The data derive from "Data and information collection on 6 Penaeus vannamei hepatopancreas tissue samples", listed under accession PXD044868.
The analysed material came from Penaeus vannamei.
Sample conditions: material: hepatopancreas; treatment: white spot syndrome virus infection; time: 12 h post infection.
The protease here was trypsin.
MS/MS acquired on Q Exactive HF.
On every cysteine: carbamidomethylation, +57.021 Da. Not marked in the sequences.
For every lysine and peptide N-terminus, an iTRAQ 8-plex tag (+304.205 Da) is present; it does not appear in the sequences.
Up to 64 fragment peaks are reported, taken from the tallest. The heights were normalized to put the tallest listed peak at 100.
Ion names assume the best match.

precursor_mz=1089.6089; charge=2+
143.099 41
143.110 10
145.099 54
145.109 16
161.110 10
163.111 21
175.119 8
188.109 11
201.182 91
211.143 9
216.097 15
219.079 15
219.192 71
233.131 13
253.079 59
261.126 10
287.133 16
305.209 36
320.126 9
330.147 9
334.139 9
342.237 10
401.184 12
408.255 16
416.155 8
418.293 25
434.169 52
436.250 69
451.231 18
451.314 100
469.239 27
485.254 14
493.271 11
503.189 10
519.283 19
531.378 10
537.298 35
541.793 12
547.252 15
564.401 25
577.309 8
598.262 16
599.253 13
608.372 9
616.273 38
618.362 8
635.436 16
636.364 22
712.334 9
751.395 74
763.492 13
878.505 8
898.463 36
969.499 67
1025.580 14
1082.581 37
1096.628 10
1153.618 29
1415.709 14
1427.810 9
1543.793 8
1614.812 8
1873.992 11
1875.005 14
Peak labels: {"451.31": "y1 +K", "564.40": "y2 +I", "635.44": "y3 +A", "763.49": "y4 +Q", "1025.58": "y6 +FD", "1096.63": "y7 +A", "1427.81": "y10 +FAL", "436.25": "b1 +M", "537.30": "b2 +T", "636.36": "b3 +V", "751.40": "b4 +D", "898.46": "b5 +F", "969.50": "b6 +A", "1082.58": "b7 +L", "1153.62": "b8 +A", "1415.71": "b10 +FD", "1614.81": "b12 +QA", "519.28": "b2-H2O", "618.36": "b3-H2O", "408.26": "a1", "608.37": "a3", "334.14": "DFA internal", "305.21": "cleaved tag"}
Potential peptides:
1) MTVDFALAFDQAIK | 99%
Modifications: only the fixed ones | Formula: C86[13C]14H160N22[15N]2O27S | Precursor mass error: +0.8 ppm | Matched intensity: 45% | Bonds covered: 12 of 13 | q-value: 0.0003 | Source protein: Carboxypeptidase (C7M84_002022, A0A423TS39) | Protein positions: 61-74 | Species: Penaeus vannamei | Stretches of unproven order: F9-D10